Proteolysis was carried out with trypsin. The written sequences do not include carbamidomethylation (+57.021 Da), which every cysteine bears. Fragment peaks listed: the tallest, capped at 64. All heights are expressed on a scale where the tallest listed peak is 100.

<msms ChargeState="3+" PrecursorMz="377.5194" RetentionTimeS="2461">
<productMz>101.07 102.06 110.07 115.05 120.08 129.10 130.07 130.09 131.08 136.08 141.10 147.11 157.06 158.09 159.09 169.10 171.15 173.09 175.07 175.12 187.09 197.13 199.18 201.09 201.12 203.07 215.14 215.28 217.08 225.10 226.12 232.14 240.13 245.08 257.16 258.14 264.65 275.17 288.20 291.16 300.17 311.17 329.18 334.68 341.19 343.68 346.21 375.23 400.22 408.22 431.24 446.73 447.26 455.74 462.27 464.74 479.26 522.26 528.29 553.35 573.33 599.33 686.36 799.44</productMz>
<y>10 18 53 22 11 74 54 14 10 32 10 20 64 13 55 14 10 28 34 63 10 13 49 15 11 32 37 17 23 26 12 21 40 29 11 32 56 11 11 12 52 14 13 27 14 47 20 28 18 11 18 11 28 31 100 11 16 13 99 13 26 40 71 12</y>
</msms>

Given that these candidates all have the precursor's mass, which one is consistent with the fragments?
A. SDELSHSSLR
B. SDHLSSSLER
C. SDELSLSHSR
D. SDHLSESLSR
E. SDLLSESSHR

Best fit: A
Compare the matched b and y ions: 13 for A, 4 for B, 10 for C, 6 for D and 4 for E.

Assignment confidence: 99%
Peak assignments:
imm. E 102.06
imm. H 110.07
y1-NH3 158.09
a2 175.07
y1 175.12
b2 203.07
y2 288.20
y5-H2O++ 291.16
y5++ 300.17
y6-H2O++ 334.68
y6++ 343.68
y3 375.23
y7++ 400.22
y8-H2O++ 455.74
y4 462.27
y8++ 464.74
y9++ 522.26
y5 599.33
y6 686.36
y7 799.44